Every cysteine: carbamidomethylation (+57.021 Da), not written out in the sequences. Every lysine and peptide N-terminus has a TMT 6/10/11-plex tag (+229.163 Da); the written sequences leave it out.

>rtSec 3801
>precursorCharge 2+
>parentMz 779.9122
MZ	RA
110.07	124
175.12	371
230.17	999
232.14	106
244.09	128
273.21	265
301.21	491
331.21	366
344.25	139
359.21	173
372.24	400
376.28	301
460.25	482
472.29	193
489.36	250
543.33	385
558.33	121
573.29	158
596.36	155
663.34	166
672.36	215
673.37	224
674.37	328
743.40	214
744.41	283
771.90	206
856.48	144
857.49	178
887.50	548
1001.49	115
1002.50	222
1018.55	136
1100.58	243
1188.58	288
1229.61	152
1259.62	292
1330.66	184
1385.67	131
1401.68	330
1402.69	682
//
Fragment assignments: y1 (175.12), y2 (232.14), y3 (331.21), y4 (460.25), y9 (1001.49), b1 (301.21), b2 (372.24), b3 (558.33), b4 (672.36), b5 (743.40), b6 (856.48), a1 (273.21), a2 (344.25), intact tag (230.17)
Proposed peptide: AAWNALQDEVGR (very strong, 99%)
PTMs: only the fixed ones
Calculated monoisotopic mass: 1557.8102 Da
Precursor mass error: -0.3 ppm
Explained intensity: 41%
Bonds covered: 10 of 11
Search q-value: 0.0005
Taxon: Mus musculus
Observed mass: 1557.810 Da
Order not shown by the fragments: Q7-D8

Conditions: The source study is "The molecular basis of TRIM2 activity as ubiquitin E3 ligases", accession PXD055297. The study covers Homo sapiens and Mus musculus. The study identifies ubiquitination substrates of the E3 ligase TRIM2 with ubiquitin-specific proximity labelling and TMT proteomics in transfected HEK293-T cells, maps TMEM106B ubiquitination sites and interactors, and profiles the full proteome of wild type versus TRIM2/TRIM3 double knockout mouse stem cell-derived neurons. Experimental condition: method: TMT isobaric labelling, high pH reversed-phase fractionation, nanoLC-MS/MS DDA; fraction: fraction 10. The digestion used trypsin. MS2 fragmentation method: HCD.